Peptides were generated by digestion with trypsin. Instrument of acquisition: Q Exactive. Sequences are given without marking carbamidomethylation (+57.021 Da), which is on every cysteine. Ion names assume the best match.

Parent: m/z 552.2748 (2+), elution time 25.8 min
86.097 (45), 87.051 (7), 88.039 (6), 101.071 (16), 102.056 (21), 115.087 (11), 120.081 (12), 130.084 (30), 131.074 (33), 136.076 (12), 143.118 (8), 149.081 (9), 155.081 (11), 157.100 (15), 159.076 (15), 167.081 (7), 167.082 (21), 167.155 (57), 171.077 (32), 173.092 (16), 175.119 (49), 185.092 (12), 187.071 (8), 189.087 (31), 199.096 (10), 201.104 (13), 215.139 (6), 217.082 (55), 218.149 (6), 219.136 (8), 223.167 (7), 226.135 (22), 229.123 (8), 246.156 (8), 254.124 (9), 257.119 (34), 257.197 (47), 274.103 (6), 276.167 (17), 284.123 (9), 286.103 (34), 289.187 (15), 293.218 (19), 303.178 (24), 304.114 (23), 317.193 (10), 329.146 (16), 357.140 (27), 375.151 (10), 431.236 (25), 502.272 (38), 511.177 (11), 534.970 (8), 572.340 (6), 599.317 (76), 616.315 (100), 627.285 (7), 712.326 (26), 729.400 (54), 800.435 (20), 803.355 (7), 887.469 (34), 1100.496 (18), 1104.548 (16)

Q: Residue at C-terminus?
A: Residue: arginine (R).

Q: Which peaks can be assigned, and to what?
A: 175.119 y1 +R, 246.156 y2 +A, 317.193 y3 +A, 431.236 y4 +N, 502.272 y5 +A, 616.315 y6 +N, 729.400 y7 +L, 800.435 y8 +A, 887.469 y9 +S, 217.082 b2 +TD, 304.114 b3 +S, 375.151 b4 +A, 286.103 b3-H2O, 357.140 b4-H2O, 189.087 a2, 159.076 int(SA), 274.103 int(DSA), 86.097 Imm-L/I, 88.039 Imm-D

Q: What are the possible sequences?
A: TDSALNANAAR (confidence 0.99)